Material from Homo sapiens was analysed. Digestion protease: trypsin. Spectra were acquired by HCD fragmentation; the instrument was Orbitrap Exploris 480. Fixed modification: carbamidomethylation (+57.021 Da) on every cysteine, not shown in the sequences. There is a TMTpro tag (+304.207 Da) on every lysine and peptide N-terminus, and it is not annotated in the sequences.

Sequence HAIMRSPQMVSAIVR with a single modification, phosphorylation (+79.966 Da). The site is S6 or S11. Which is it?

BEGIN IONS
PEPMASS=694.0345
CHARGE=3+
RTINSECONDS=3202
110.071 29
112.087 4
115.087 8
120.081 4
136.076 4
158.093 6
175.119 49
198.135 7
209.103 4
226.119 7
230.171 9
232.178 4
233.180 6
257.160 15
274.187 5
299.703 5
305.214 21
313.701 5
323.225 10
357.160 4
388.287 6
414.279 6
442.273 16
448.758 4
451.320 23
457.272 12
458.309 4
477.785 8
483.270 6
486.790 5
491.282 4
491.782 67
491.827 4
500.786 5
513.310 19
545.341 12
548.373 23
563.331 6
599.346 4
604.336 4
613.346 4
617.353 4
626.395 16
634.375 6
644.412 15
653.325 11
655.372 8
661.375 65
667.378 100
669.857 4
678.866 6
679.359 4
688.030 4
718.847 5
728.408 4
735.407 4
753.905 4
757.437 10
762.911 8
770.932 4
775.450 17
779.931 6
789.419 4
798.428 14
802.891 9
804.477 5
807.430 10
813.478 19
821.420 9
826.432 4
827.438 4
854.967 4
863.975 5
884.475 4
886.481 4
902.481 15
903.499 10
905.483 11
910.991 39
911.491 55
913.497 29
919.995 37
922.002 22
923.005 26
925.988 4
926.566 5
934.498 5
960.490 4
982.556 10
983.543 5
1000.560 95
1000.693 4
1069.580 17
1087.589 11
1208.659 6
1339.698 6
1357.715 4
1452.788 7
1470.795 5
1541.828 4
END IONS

The site that agrees with y5 at 545.341, y6 at 644.412 and y7 at 775.450 is S6 and not S11. The answer is S6, corresponding to HAIMRS(ph)PQMVSAIVR.

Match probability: 99%
Peak annotations: 110.071 is immonium H, 112.087 is immonium R-17, 158.093 is y1-17, 175.119 is y1, 226.119 is internal PQ, 257.160 is b2^2, 274.187 is y2, 305.214 is cleaved tag, 313.701 is b3^2, 357.160 is internal PQM, 414.279 is a1, 442.273 is b1, 448.758 is b5-17^2, 457.272 is b5^2, 458.309 is y4, 491.782 is b6-98^2, 500.786 is y9^2, 513.310 is b2, 545.341 is y5, 604.336 is b8-98^2, 613.346 is y11-98^2, 626.395 is b3, 644.412 is y6, 653.325 is b8^2, 661.375 is precursor-98^3, 669.857 is b9-98^2, 678.866 is y12-98^2, 688.030 is precursor-18^3, 718.847 is b9^2, 735.407 is y13-98^2, 757.437 is b4, 762.911 is b11-98^2, 770.932 is y14-98^2, 775.450 is y7, 798.428 is b12-98^2, 802.891 is b11-18^2, 854.967 is b13-98^2, 886.481 is y8-17, 982.556 is b6-98, 983.543 is y9-17, 1000.560 is y9, 1069.580 is y10-98